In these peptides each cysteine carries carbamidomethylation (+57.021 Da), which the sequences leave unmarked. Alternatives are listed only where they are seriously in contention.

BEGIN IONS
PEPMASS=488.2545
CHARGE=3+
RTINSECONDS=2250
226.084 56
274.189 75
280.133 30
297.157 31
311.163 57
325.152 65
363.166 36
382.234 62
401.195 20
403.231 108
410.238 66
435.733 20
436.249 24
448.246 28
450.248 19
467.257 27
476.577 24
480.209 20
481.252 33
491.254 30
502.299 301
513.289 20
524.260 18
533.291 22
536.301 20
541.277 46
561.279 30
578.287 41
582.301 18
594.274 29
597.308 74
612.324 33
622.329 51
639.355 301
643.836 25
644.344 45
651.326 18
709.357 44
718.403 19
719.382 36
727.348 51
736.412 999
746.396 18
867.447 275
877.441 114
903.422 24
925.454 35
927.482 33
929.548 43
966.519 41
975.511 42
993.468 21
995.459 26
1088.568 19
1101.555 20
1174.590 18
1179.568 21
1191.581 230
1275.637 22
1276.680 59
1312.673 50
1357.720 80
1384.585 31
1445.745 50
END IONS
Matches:
1) DALT[Dehydrated]NVMPHVEVR, probable, 85%
PTMs: dehydration on T4; Matched intensity: 57%; Backbone bonds with an ion: 9 of 12; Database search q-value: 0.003
Annotated peaks:
274.189  y2
403.231  y3
502.299  y4
639.355  y5
736.412  y6
867.447  y7
966.519  y8
582.301  y10^2+
1276.680  y11
727.348  b7
622.329  y5-NH3
718.403  y6-H2O
719.382  y6-NH3
480.209  b5-NH3
578.287  b6-H2O
297.157  T[Dehydrated]NV internal
410.238  LT[Dehydrated]NV internal

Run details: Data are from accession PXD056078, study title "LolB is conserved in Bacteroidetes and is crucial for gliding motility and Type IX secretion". The sample originates from Flavobacterium johnsoniae. The proteins were cleaved with trypsin. Instrument used: timsTOF Pro.